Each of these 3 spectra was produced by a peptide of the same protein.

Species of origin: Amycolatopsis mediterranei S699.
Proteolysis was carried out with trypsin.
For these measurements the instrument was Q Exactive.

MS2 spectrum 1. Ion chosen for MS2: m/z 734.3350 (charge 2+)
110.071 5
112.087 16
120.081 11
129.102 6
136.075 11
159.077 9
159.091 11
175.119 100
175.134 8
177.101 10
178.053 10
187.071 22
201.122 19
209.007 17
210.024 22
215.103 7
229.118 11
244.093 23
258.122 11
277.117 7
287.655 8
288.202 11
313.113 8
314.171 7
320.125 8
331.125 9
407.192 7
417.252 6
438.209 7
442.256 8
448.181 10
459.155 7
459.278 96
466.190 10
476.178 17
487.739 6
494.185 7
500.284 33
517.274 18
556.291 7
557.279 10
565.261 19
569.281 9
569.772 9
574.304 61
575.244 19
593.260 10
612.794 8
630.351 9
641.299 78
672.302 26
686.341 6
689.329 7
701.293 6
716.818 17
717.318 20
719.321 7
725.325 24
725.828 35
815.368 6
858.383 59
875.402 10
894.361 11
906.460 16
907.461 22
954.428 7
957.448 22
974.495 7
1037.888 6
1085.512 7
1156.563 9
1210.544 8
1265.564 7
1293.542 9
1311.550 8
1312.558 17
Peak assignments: 112.09 is imm. R-NH3, 136.08 is imm. Y, 159.08 is a2, 159.09 is imm. W, 175.12 is y1, 187.07 is b2, 244.09 is b3, 313.11 is b4-H2O, 331.13 is b4, 407.19 is internal GSYV, 438.21 is y7(2+), 442.26 is y4-NH3, 459.28 is y4, 466.19 is a5, 476.18 is b5-H2O, 487.74 is y8(2+), 494.19 is b5, 556.29 is y5-H2O, 557.28 is y5-NH3, 565.26 is a6, 569.28 is y9(2+), 574.30 is y5, 575.24 is b6-H2O, 593.26 is b6, 612.79 is y10(2+), 641.30 is y11(2+), 672.30 is y6-NH3, 689.33 is y6, 725.33 is p-H2O(2+), 725.83 is p-NH3(2+), 858.38 is y7-NH3, 875.40 is y7, 894.36 is b8, 957.45 is y8-NH3, 974.50 is y8, 1293.54 is b12
Matches:
* GEGSYVWDDAGRR	0.99

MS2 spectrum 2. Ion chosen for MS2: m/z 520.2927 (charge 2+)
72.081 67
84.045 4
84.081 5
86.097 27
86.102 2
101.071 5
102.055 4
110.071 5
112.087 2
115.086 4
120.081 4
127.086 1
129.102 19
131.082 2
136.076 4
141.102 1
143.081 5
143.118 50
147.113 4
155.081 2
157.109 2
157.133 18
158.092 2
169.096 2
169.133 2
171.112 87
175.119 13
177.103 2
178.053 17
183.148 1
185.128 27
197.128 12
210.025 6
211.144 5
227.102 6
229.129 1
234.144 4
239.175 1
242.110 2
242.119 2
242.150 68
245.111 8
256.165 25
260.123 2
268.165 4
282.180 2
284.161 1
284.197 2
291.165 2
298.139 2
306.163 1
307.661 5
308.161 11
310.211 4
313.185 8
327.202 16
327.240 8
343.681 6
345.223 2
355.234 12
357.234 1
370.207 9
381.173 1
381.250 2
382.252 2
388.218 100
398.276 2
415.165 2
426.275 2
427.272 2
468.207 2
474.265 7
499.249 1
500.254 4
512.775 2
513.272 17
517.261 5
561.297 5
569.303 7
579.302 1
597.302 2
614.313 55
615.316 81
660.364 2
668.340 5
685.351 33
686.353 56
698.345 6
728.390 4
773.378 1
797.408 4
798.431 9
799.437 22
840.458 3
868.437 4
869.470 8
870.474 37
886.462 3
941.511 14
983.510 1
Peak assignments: 72.08 is imm. V, 84.05 is imm. E-H2O, 84.08 is imm. K-NH3, 86.10 is imm. L/I, 102.06 is imm. E, 115.09 is internal AA-CO, 127.09 is internal PG-CO, 129.10 is y1-H2O, 141.10 is internal AP-CO, 143.08 is internal AA, 143.12 is a2, 147.11 is y1, 155.08 is internal PG, 157.13 is internal AL-CO, 169.10 is internal AP, 171.11 is b2, 185.13 is internal AL, 227.10 is internal PE, 234.14 is y2, 242.15 is b3, 256.17 is internal AAL, 282.18 is internal LAP, 291.17 is y3, 298.14 is internal APE, 307.66 is y6(2+), 327.20 is internal AALA, 327.24 is a4, 355.23 is b4, 370.21 is y4-H2O, 388.22 is y4, 398.28 is a5, 426.28 is b5, 468.21 is internal PEPGS, 499.25 is y5-H2O, 517.26 is y5, 614.31 is y6, 685.35 is y7, 798.43 is y8, 869.47 is y9
Matches:
* VAALAPEPGSK	0.99

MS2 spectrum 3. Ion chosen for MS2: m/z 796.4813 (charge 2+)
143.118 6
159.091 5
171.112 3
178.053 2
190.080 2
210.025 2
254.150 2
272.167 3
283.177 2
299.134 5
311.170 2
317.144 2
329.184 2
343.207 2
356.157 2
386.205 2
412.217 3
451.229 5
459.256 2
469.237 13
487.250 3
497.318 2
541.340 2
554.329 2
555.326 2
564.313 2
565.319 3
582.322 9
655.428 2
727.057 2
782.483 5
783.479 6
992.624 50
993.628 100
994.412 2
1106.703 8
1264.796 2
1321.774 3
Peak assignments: 143.12 is a2, 171.11 is b2, 254.15 is b3-H2O, 272.17 is y2, 311.17 is b4-H2O, 317.14 is internal TGGT, 329.18 is b4, 343.21 is y3, 386.21 is b5, 459.26 is a6, 469.24 is b6-H2O, 487.25 is b6, 541.34 is y5, 582.32 is b7-H2O, 782.48 is y8, 992.62 is y10
Matches:
* GITGGTIPLGALVVAPR	0.99

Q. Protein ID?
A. Adenosylmethionine-8-amino-7-oxononanoate transaminase (RAM_40360, A0A9R0UCZ0).

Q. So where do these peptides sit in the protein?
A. GEGSYVWDDAGRR (27-39), VAALAPEPGSK (91-101), GITGGTIPLGALVVAPR (260-276).

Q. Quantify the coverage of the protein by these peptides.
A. A total of 41 of 422 residues (10%).